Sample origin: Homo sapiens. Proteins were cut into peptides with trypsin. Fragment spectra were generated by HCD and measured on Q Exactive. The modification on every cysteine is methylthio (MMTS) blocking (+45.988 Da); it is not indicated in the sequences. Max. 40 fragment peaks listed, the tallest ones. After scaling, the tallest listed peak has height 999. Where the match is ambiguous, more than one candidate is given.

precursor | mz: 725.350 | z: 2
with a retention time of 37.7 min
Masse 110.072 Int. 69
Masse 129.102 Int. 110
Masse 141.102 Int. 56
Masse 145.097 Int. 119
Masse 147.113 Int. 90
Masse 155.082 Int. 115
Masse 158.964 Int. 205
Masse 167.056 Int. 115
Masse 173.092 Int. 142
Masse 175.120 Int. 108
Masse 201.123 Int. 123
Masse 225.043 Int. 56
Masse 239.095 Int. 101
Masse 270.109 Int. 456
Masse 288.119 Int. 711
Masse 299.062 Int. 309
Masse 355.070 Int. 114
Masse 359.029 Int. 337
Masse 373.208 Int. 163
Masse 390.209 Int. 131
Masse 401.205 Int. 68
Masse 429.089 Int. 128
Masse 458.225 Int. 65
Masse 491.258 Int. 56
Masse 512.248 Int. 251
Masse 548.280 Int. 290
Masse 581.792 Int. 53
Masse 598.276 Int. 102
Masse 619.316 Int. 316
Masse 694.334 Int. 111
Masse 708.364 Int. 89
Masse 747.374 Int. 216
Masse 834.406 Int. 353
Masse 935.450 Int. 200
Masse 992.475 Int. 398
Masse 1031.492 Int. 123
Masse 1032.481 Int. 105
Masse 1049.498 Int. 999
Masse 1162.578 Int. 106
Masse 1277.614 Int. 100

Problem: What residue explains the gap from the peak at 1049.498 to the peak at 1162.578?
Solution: Observed 113.080, residue mass 113.084, matched to leucine or isoleucine (L/I).

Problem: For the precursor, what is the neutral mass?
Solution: Using (m/z − 1.00728) × 2, the mass is 1448.685 Da.

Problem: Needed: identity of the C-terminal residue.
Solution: R, that is, arginine.

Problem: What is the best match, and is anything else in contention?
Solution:
- ATDLGGTSQAGTSQR: 0.99

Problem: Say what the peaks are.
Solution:
ion	m/z
y1	175.120
y3	390.209
y4	491.258
y5	548.280
y6	619.316
y7	747.374
y8	834.406
y9	935.450
y10	992.475
y11	1049.498
y12	1162.578
y12^2	581.792
y13	1277.614
b2	173.092
b3	288.119
b4	401.205
b5	458.225
y11-18	1031.492
y11-17	1032.481
b2-18	155.082
b3-18	270.109
a2	145.097
a4	373.208

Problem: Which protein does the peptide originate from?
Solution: Zinc finger CCCH-type antiviral protein 1 (ZC3HAV1, Q7Z2W4), residues 315 to 329.